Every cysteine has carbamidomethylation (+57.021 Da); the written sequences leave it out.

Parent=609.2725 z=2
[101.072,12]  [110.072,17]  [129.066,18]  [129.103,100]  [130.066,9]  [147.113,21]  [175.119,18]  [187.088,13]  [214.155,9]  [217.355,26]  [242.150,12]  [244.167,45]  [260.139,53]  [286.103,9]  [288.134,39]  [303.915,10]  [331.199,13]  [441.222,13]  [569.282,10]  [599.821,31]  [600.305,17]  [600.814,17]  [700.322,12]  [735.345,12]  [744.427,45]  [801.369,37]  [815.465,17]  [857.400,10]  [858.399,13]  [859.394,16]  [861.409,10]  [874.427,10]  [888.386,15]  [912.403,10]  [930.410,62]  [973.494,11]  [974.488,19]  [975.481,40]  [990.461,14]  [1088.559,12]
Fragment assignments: 175.119 [y1+ +R], 441.222 [y3+ +HE], 569.282 [y4+ +Q], 700.322 [y5+ +M], 801.369 [y6+ +T], 930.410 [y7+ +E], 288.134 [b2+ +TW], 912.403 [y7-H2O+], 260.139 [a2+], 101.072 [imm(Q)], 110.072 [imm(H)]
Rank 1: TWETMQHER
Assignment confidence: near certain, 99%
Chemical formula: C51H76N16O17S | Monoisotopic mass: 1216.5295 Da | Matched intensity: 32% | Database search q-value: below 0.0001 | Protein match: Gasdermin-D (Gsdmd, Q9D8T2) | Protein positions: 130-138 | Taxon: Mus musculus | Stretches of unproven order: T1-W2, H7-E8

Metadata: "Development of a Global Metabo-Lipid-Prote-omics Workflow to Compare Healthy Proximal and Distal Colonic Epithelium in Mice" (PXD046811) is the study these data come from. Organism of origin: Mus musculus. The protease used was trypsin. These are HCD spectra acquired on Q Exactive HF-X.